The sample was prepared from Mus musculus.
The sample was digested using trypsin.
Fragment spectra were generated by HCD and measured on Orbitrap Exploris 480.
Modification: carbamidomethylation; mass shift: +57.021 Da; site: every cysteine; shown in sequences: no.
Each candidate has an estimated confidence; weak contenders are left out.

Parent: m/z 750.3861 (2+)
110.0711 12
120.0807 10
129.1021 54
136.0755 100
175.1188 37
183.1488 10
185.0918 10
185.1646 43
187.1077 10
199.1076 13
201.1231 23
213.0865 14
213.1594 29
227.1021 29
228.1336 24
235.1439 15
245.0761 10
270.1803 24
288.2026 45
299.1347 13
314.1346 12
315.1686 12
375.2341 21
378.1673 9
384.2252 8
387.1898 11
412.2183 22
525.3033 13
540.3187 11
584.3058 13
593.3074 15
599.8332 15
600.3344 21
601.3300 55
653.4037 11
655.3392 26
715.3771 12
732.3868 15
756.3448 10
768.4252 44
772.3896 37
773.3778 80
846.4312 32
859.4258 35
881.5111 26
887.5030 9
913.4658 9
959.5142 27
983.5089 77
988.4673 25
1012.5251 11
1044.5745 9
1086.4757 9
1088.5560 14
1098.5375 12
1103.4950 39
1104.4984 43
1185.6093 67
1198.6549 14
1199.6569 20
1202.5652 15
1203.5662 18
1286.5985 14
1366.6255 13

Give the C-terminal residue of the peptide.
R, that is, arginine.

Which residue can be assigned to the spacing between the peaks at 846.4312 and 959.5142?
That is a gap of 113.0830, so it matches leucine or isoleucine (L/I) (residue mass 113.0841).

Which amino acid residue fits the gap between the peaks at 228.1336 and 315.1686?
That is a gap of 87.0350, so it matches serine (S) (residue mass 87.0320).

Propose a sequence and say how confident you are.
{"GGLSPEINTLDDIR": "very strong, 99%"}

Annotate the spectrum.
y1 at 175.12 | b3 at 228.13 | y2 at 288.20 | internal SPE at 314.13 | b4 at 315.17 | a5 at 384.23 | b5 at 412.22 | y10-H2O^2 at 584.31 | y10^2 at 593.31 | y6 at 732.39 | y7 at 846.43 | y8 at 959.51 | y9 at 1088.56 | y10 at 1185.61

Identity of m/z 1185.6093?
What appears at m/z 1185.6093 is y10, namely the last 10 residues (PEINTLDDIR), charge 1+.

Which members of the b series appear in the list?
b3, b4 and b5.

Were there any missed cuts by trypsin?
It has none.